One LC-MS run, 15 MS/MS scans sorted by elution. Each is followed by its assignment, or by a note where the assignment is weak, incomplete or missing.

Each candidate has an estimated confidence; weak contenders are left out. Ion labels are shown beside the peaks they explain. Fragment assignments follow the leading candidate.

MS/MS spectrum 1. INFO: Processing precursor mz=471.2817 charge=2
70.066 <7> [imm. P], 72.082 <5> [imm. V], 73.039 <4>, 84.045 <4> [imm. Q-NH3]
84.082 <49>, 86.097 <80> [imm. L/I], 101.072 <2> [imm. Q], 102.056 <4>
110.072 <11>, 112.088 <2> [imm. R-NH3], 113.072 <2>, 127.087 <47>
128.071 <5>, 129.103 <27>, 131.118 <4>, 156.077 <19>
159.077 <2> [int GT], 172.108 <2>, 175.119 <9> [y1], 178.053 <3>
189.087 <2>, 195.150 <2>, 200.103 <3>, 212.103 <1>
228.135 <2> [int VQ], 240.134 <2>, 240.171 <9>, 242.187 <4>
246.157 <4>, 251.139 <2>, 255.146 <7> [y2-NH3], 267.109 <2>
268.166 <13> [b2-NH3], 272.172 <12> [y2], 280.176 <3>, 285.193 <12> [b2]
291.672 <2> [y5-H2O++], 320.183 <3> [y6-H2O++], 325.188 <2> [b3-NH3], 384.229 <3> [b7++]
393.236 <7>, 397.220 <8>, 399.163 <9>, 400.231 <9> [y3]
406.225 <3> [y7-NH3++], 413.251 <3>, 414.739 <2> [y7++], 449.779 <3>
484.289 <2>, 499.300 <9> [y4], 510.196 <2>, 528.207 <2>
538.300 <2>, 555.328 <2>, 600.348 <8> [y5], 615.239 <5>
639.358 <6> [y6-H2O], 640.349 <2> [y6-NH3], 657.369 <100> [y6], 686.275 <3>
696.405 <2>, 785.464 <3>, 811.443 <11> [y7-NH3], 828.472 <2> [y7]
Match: LK(+43.01)GTVQPR
Confidence in the match: strong, 90%
Protein's organism: Candidatus Nitrospira
Stretches of unproven order: none

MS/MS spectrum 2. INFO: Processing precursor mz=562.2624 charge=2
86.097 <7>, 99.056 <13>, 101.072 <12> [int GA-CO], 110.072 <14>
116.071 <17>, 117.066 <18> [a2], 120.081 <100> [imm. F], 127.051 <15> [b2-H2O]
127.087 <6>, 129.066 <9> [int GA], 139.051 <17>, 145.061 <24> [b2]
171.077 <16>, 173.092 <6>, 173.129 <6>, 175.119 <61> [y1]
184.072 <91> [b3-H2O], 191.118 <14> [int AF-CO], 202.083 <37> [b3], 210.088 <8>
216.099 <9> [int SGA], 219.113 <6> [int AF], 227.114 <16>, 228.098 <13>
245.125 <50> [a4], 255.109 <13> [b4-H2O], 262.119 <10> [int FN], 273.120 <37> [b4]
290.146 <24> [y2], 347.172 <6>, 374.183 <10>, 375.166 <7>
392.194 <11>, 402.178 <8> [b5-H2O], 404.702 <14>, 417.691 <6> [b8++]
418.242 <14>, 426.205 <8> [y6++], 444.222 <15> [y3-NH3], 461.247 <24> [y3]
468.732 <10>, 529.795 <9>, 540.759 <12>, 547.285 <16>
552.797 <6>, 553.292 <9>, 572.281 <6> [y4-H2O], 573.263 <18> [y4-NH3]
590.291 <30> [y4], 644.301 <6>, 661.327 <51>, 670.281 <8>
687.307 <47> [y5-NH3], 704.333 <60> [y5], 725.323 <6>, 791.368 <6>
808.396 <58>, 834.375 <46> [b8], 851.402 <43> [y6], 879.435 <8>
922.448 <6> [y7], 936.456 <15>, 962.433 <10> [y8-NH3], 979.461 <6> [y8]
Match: GSGAFNEK(+43.01)DR
Confidence in the match: strong, 90%
Protein's organism: Candidatus Nitrospira
Stretches of unproven order: G1-S2

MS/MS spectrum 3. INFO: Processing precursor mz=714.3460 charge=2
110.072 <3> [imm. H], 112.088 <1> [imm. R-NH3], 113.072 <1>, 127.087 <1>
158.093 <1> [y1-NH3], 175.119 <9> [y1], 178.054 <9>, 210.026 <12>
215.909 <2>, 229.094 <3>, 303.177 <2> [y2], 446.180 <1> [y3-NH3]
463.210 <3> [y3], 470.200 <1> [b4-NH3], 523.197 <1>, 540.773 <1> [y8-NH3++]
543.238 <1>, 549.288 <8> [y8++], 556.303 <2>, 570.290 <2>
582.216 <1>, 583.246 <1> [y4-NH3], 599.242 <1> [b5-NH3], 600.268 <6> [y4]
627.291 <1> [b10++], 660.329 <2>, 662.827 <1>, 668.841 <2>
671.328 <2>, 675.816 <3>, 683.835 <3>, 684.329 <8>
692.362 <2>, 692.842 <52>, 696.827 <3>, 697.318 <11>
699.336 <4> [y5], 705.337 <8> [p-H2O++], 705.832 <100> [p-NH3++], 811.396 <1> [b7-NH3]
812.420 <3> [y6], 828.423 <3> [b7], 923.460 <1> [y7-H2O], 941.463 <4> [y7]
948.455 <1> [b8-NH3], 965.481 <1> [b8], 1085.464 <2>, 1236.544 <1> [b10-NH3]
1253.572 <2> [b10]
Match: (+43.01)-ASEREIVHC(+57.02)QR
Confidence in the match: moderate, 80%

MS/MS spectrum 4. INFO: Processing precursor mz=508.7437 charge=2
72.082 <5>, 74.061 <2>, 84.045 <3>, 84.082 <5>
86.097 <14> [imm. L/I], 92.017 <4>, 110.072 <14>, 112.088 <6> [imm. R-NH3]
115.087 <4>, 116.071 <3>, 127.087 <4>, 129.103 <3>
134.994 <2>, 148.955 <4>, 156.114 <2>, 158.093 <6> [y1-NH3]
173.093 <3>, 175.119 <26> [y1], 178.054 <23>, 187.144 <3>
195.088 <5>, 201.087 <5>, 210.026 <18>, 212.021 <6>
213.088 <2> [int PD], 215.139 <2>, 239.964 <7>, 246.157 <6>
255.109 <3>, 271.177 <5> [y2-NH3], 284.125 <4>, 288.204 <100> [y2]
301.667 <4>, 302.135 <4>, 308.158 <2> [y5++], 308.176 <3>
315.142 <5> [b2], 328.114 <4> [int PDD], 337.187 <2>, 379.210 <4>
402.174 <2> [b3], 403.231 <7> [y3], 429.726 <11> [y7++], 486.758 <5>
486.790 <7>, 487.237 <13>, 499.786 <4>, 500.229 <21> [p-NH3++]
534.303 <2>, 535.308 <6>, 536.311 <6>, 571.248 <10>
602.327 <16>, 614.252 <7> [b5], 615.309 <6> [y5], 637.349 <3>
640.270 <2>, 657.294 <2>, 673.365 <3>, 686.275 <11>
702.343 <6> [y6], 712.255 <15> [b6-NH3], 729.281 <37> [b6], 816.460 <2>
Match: (+43.01)-DRSPDDLR
Confidence in the match: moderate, 80%

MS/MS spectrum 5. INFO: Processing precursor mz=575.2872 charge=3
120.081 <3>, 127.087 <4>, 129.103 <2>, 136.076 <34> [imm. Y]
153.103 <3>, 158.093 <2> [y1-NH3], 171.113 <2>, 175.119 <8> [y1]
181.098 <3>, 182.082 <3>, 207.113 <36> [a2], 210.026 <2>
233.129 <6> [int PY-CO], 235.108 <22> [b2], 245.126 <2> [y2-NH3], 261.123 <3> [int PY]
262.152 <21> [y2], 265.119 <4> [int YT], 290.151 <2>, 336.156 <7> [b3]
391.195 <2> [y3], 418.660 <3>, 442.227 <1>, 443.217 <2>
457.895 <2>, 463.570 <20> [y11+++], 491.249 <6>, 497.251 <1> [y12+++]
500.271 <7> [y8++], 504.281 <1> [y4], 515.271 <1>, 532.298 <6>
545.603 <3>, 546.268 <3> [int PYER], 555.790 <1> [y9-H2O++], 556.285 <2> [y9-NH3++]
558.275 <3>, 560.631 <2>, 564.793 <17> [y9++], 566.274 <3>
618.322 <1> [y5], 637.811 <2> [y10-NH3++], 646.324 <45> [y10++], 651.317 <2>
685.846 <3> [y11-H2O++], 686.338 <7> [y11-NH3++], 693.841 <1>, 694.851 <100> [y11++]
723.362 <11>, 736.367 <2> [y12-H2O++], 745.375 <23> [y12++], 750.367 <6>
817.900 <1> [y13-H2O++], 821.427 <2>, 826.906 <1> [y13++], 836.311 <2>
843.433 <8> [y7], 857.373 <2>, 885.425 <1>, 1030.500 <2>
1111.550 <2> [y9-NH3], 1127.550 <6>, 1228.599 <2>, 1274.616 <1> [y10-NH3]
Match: AYTPYERPQNIESR
Confidence in the match: very strong, 99%
Protein's organism: Candidatus Nitrospira
Specificity: one end was not made by the enzyme
Stretches of unproven order: P8-Q9

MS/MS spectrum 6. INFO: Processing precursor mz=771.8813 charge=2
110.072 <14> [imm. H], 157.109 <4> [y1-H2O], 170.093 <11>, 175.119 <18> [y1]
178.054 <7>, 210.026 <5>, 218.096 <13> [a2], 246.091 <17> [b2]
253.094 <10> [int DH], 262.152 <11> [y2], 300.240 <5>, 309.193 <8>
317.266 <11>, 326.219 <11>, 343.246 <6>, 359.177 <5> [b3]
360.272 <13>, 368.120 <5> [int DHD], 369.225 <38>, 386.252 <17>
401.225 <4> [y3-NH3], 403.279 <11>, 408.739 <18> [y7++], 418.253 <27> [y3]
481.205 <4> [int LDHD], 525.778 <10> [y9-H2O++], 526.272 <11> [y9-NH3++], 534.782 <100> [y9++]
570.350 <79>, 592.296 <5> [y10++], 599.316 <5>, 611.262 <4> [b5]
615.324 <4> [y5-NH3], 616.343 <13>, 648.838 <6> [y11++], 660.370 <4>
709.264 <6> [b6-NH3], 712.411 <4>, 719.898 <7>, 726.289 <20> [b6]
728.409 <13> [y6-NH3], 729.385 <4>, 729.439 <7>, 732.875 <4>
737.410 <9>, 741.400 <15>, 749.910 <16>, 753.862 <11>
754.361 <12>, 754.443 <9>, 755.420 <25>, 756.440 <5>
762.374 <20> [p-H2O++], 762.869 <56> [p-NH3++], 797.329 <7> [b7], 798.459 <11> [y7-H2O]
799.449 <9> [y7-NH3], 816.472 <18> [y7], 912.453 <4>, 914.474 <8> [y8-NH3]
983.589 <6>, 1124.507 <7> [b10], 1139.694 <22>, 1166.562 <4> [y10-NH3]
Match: NMLDHDAIVDRSR with an M+1 precursor
Confidence in the match: very strong, 99%
Protein's organism: Candidatus Nitrospira
Stretches of unproven order: N1-M2, I8-D10

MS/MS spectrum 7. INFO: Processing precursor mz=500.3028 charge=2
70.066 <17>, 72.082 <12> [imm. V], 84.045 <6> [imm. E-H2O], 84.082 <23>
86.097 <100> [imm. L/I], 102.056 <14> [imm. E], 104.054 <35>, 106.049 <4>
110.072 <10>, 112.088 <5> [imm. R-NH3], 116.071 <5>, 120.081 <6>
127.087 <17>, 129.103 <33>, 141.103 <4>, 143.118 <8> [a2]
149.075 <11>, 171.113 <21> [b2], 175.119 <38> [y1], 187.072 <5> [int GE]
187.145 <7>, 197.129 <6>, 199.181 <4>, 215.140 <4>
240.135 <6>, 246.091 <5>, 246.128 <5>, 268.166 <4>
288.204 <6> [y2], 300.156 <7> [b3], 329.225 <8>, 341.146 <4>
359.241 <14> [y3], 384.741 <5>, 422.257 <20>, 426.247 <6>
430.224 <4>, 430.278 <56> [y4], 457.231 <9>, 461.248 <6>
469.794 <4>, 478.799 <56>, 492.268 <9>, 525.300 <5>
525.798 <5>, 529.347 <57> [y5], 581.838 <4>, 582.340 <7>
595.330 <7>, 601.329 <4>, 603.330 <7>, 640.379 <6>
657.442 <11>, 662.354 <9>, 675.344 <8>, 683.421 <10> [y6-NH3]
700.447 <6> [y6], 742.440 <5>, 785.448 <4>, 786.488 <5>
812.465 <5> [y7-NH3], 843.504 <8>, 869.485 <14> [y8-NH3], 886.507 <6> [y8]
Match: LGEK(+43.01)VAALR
Confidence in the match: moderate, 80%
Other possibilities: (+43.01)-LGEKVAALR, very weak, 10%
Positional isomers that this scan does not fully resolve.
Protein's organism: Candidatus Nitrospira

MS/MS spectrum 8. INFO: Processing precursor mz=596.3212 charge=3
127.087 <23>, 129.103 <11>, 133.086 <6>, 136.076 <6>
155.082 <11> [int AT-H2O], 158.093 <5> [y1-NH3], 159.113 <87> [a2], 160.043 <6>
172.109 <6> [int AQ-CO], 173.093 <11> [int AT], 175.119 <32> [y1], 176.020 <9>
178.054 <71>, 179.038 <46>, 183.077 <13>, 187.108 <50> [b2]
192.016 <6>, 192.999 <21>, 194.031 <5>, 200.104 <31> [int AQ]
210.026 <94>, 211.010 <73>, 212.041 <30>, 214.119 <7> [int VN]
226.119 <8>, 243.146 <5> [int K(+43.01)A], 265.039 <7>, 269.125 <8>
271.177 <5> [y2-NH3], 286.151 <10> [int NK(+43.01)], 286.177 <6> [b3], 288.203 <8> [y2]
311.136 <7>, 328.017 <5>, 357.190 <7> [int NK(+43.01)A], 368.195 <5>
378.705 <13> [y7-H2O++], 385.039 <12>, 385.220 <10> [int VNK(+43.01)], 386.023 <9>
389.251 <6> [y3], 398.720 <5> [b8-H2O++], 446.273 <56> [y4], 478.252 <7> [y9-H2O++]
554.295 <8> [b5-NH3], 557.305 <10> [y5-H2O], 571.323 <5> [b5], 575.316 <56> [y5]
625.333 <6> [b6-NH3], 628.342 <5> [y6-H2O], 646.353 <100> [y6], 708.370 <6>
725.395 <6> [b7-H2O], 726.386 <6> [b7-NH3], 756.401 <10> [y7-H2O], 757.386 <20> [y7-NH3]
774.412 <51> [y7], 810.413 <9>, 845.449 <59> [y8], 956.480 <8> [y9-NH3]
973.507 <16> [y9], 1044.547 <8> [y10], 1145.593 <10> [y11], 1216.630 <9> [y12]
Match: SVVNK(+43.01)ATAQAQAEGTIR
Confidence in the match: strong, 90%
Protein's organism: Candidatus Nitrospira
Stretches of unproven order: S1-V2, N4-K5

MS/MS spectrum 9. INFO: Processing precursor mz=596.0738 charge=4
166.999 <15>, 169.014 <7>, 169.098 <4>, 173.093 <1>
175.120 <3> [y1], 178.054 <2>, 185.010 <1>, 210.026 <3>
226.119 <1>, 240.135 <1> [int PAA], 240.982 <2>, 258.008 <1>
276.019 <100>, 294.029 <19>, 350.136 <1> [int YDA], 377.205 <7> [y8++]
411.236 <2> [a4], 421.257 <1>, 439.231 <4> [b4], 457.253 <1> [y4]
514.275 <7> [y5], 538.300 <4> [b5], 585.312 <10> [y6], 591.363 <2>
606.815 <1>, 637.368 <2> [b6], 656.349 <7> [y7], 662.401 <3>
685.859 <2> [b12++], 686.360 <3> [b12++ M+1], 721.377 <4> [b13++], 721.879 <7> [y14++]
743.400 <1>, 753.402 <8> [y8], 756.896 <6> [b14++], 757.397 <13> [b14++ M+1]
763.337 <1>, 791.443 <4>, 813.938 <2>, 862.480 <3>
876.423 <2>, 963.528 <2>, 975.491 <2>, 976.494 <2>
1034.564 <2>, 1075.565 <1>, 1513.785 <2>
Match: STLHVVIGERYDAAIPAAGGPQR with an M+3 precursor
Confidence in the match: very strong, 99%
Protein's organism: Candidatus Nitrospira
Stretches of unproven order: S1-H4, I7-E9, R10-D12, G20-Q22

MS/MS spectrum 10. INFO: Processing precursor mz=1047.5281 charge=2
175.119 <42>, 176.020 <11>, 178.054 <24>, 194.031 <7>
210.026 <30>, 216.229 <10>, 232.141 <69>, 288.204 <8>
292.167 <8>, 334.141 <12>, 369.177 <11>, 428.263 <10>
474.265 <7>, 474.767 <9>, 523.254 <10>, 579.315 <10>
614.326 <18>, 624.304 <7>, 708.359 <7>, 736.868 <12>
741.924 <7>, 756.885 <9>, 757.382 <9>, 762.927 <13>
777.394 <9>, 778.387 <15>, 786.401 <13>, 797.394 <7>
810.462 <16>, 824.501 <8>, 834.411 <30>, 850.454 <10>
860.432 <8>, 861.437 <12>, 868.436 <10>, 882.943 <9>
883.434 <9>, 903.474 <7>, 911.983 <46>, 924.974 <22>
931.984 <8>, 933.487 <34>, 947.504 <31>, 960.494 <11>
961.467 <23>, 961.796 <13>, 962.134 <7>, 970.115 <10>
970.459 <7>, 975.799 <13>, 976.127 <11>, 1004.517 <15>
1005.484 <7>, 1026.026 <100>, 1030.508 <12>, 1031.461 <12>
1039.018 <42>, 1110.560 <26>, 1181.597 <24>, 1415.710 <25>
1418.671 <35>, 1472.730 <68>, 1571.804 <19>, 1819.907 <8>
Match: unassigned

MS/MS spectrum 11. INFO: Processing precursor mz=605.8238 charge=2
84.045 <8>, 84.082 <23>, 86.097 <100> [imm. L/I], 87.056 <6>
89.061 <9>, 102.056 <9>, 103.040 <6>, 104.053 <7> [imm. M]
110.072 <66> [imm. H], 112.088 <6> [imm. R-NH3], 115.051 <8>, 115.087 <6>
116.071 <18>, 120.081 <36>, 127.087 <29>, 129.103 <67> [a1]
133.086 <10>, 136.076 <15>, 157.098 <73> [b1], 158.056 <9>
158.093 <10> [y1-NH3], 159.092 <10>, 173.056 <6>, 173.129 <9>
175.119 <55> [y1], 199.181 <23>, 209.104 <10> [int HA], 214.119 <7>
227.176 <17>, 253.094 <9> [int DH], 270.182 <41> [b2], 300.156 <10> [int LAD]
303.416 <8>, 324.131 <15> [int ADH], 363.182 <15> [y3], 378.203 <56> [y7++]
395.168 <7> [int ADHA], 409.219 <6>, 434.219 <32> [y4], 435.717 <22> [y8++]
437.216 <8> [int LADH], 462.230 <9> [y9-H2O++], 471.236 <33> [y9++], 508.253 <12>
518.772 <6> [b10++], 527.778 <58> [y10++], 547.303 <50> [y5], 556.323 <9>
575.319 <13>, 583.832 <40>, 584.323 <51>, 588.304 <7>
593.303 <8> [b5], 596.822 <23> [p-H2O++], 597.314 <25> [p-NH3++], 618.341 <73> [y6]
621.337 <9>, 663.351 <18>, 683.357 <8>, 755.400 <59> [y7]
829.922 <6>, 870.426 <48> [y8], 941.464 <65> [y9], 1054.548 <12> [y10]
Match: (+43.01)-ILADHAIAGMR
Confidence in the match: strong, 90%
Protein's organism: Candidatus Nitrospira
Stretches of unproven order: G9-M10

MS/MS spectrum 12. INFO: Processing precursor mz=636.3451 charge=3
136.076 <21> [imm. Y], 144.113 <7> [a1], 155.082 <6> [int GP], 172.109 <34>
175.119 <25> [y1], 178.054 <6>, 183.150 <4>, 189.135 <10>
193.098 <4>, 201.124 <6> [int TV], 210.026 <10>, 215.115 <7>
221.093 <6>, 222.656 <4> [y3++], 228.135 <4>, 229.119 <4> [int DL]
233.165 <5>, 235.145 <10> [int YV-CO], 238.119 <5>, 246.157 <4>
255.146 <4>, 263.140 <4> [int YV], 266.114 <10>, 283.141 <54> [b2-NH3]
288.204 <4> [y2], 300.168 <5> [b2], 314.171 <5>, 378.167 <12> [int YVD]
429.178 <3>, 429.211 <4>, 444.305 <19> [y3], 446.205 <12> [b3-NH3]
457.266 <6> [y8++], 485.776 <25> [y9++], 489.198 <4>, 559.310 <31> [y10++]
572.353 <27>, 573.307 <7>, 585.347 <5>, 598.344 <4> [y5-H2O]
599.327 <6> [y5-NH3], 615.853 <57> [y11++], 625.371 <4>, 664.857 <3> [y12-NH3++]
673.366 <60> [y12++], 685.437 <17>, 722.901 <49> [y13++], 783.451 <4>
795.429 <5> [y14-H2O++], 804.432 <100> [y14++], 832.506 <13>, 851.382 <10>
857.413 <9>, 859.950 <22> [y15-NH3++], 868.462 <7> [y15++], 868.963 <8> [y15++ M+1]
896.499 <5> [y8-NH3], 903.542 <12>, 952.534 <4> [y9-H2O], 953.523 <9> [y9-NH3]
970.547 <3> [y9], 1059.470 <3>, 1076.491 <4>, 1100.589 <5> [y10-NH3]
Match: K(+43.01)QYVDLFGPTVGDRIR
Confidence in the match: weak, 55%
Other possibilities: (+43.01)-KQYVDLFGPTVGDRIR, very weak, 35%
Positional isomers that this scan does not fully resolve.
Protein's organism: Candidatus Nitrospira

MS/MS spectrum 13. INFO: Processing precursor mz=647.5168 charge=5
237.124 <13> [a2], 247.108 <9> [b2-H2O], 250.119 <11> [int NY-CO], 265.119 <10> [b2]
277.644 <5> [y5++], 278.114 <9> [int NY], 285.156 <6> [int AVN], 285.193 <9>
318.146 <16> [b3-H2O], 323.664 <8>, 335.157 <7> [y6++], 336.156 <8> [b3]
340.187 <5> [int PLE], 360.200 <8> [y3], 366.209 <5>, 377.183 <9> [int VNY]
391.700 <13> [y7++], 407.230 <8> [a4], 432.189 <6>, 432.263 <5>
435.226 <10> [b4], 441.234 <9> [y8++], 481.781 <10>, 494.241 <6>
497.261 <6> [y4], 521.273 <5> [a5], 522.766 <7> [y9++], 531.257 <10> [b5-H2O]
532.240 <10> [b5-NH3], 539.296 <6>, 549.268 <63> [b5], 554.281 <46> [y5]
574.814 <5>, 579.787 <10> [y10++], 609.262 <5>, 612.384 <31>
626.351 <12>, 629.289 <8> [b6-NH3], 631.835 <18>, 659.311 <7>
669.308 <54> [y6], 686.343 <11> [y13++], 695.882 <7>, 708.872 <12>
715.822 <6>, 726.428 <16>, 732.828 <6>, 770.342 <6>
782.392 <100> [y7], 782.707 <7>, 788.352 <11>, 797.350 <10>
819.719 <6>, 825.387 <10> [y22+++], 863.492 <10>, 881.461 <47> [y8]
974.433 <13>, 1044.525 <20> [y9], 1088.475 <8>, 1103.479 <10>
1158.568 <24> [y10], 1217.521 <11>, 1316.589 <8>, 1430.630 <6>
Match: YTAVNPLESASRQEWEGGVNYVIDGHNAR with an M+1 precursor
Confidence in the match: very strong, 99%
Protein's organism: Candidatus Nitrospira
Stretches of unproven order: Y1-T2, P6-L7, E8-E16, G17-V19, N27-R29

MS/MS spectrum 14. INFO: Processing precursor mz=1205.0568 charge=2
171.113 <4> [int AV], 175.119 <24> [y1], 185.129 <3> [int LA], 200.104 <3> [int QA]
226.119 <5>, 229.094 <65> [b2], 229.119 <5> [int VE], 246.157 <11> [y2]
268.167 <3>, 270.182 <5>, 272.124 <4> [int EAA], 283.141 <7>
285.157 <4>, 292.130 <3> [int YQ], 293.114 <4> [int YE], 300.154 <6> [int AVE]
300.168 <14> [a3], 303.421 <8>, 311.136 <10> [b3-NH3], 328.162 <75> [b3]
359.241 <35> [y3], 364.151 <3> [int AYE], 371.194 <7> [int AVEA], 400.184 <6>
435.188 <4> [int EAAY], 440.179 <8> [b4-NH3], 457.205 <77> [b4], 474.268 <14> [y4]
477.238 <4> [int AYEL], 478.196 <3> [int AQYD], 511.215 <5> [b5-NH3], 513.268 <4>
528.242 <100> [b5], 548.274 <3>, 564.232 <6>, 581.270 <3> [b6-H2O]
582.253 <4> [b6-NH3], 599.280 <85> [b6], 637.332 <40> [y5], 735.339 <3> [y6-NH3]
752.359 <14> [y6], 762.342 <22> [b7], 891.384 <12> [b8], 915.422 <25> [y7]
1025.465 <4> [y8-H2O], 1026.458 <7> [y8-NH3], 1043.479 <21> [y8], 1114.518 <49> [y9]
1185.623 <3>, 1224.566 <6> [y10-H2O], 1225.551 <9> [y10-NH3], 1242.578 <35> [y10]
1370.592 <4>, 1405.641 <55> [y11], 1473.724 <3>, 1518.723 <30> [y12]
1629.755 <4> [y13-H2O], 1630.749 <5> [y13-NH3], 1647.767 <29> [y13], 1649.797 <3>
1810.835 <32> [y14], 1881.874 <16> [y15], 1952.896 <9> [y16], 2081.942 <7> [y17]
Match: (+43.01)-NAVEAAYELYQAQYDYDLAR
Confidence in the match: strong, 85%
Protein's organism: Candidatus Nitrospira
Stretches of unproven order: N1-A2

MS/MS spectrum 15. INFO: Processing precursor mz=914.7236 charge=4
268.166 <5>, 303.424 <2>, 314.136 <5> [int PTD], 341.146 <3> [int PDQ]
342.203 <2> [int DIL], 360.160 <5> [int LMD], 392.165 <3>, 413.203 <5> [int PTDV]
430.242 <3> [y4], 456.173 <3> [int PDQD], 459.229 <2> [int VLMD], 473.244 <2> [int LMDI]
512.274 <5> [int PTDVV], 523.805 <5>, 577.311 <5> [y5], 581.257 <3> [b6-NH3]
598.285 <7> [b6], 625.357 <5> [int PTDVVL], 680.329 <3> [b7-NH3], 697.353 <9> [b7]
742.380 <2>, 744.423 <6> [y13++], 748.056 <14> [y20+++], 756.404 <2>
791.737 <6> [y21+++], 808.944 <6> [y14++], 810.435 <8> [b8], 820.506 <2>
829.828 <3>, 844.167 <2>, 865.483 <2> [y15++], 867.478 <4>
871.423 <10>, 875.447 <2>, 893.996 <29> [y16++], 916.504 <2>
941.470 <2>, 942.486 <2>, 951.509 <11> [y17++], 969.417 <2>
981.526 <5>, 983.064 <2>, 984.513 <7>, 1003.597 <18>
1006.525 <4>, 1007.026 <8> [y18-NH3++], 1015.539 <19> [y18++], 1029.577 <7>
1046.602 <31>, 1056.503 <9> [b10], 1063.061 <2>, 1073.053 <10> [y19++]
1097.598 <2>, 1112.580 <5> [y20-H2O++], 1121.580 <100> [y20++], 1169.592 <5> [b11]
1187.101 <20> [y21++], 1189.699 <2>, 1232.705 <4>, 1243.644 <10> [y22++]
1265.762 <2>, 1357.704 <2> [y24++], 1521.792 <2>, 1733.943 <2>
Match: ANPTDVVLMDILMPDQDGLESILALRQEFPSAR with an M+1 precursor
Confidence in the match: very strong, 99%
Protein's organism: Candidatus Nitrospira
Stretches of unproven order: A1-V6, S21-E28, P30-R33

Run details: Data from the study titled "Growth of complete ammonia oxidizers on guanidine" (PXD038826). Species of origin: Candidatus Nitrospira inopinata. Enzyme used for proteolysis: trypsin. The mass spectrometer used was Q Exactive HF, with HCD as the fragmentation method.